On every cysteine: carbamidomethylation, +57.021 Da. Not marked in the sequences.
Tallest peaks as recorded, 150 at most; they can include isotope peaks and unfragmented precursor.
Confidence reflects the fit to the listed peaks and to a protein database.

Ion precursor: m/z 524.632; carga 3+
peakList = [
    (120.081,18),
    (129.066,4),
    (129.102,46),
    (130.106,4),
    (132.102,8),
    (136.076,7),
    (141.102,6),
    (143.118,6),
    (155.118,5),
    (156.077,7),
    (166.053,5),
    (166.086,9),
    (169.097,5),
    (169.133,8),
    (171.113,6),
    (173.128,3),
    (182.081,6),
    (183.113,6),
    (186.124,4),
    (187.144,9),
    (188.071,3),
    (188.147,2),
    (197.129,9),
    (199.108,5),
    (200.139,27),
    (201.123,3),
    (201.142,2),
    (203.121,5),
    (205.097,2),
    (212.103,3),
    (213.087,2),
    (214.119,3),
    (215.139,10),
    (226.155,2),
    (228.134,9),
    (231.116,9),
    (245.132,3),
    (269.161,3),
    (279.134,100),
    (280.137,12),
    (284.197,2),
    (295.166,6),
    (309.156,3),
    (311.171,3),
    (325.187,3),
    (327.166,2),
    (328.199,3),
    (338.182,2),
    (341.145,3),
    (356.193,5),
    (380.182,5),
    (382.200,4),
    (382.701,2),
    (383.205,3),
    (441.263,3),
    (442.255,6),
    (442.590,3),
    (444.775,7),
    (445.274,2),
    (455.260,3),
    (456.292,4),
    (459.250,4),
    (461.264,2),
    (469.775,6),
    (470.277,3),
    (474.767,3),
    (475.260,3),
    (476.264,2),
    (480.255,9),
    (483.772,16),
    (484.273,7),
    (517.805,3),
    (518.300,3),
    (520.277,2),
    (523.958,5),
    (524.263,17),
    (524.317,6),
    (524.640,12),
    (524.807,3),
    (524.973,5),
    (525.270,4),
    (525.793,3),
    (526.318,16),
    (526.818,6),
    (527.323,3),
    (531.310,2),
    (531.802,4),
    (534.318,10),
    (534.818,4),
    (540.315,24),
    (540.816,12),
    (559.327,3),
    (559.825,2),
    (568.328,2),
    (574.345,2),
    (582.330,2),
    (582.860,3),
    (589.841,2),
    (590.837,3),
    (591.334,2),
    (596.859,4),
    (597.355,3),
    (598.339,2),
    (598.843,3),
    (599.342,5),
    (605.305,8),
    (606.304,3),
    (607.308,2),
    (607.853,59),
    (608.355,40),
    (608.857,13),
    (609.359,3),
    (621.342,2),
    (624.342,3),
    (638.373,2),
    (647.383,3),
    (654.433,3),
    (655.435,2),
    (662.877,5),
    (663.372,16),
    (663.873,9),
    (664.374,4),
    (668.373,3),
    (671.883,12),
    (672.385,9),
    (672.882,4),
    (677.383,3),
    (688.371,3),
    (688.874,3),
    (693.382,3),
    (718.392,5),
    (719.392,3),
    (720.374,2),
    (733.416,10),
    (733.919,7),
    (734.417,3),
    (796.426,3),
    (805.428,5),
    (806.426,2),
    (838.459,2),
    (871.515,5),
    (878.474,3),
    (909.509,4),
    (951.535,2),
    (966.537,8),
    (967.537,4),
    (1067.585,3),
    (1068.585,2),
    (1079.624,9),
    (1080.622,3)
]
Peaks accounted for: 279.134 is y2 | 200.139 is b2 | 540.315 is b11++ | 120.081 is b3-H2O++ | 663.372 is y6 | 483.772 is b10++ | 540.816 is b11++ isotope | 280.137 is y2 isotope | 1079.624 is b11 | 966.537 is b10 | 136.076 is imm Y | 484.273 is b10++ isotope | 183.113 is b2-NH3 | 182.081 is y1 | 380.182 is y3 | 664.374 is y6 isotope | 596.859 is b12++ | 909.509 is b9 | 531.802 is b11-NH3++ | 967.537 is b10 isotope | 456.292 is b5 | 1080.622 is b11 isotope | 311.171 is b4-NH3 | 796.426 is b8 | 455.260 is b9++ | 647.383 is b13++ | 328.199 is b4 | 474.767 is b10-H2O++ | 475.260 is y4-H2O | 341.145 is int. PDQ | 668.373 is b7 | 638.373 is b13-H2O++ | 201.142 is b2 isotope | 531.310 is b11-H2O++ | 284.197 is int. IGI
Suggested sequence: KAGAKPDQIGIITPY
Match confidence: 0.99
Mods: none; Molecular formula: C72H118N18O21; Theoretical neutral mass: 1570.8719 Da; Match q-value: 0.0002; Protein: Regulator of nonsense transcripts 1 (UPF1, Q92900); Organism: Homo sapiens; Stretches of unproven order: K1-A2, G3-A4, P6-D7

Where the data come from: The sample was sourced from Homo sapiens. Recorded for this sample: strain: HEK 293T; extract: chymotrypsin digest. Protease for the digest: chymotrypsin. The measurements used Q Exactive as the mass spectrometer and HCD for fragmentation.